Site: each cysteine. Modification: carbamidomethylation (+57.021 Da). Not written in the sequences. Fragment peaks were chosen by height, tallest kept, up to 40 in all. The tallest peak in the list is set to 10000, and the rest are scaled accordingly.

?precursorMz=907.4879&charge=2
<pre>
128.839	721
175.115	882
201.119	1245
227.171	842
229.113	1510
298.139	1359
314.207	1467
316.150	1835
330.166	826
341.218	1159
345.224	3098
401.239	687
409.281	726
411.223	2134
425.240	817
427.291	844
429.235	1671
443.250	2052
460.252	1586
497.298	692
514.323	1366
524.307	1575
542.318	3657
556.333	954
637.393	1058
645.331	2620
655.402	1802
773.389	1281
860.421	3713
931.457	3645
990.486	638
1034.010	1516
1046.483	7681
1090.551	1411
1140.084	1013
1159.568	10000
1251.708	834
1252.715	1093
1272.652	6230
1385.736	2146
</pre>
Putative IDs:
#1 VESLLILDASQGQN[Deamidated]GLR	confident, 98%
Formula: C77H132N22O28; Error: +1.7 ppm; Share of listed intensity explained: 80%; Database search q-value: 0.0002; Measured neutral mass: 1812.961 Da; Order not fixed by the main ion series: V1-S3, G12-Q13, G15-R17
Annotated peaks:
- y3, 345.224
- y4, 460.252
- y6, 645.331
- y7, 773.389
- y8, 860.421
- y9, 931.457
- y10, 1046.483
- y11, 1159.568
- y12, 1272.652
- y13, 1385.736
- b3, 316.150
- b4, 429.235
- b5, 542.318
- b6, 655.402
- b3-H2O, 298.139
- b4-H2O, 411.223
- b5-H2O, 524.307
- b6-H2O, 637.393
- a4, 401.239
- a5, 514.323
- internal-SLL, 314.207
- internal-ESL, 330.166
- internal-SLLI, 427.291
- internal-ESLL, 443.250

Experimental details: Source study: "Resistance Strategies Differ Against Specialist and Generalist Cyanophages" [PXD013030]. The peptides result from digestion with trypsin. Acquisition details: instrument Q Exactive, fragmentation HCD.